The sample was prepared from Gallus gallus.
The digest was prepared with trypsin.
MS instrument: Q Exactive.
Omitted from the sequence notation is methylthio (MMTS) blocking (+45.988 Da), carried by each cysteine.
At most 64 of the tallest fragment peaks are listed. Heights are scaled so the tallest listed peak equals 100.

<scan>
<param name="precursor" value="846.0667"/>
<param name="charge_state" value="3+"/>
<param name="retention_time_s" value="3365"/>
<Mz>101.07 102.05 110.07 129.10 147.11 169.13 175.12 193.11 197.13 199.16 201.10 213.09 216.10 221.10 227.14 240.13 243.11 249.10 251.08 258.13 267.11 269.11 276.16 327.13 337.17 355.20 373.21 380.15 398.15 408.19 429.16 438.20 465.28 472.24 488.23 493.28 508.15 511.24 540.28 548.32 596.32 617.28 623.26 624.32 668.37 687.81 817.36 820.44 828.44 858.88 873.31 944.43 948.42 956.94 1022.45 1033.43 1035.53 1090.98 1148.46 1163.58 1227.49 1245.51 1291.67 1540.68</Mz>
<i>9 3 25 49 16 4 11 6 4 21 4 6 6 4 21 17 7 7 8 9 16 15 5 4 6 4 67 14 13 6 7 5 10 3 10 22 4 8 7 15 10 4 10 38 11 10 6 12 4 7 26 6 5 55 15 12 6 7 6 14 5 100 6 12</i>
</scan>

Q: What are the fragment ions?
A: 147.11 [y1], 276.16 [y2], 373.21 [y3], 488.23 [y4], 617.28 [y5], 817.36 [y7], 1033.43 [y9], 1148.46 [y10], 1245.51 [y11], 623.26 [y11++], 858.88 [y15++], 956.94 [y17++], 1022.45 [y18++], 1090.98 [y19++], 493.28 [b4], 624.32 [b5], 820.44 [b7], 1035.53 [b9], 1163.58 [b10], 1291.67 [b11], 129.10 [y1-H2O], 355.20 [y3-H2O], 1227.49 [y11-H2O], 948.42 [y17-NH3++], 465.28 [a4], 596.32 [a5], 213.09 [internal PD], 216.10 [internal TN], 269.11 [internal HM], 398.15 [internal EHM], 429.16 [internal PDTD], 511.24 [internal LEHM], 540.28 [internal PVTNQ], 668.37 [internal PVTNQK], 101.07 [Q immonium], 110.07 [H immonium]

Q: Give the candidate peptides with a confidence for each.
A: ILEHMPVTNQKPDTDEAEDPEK, probability 99%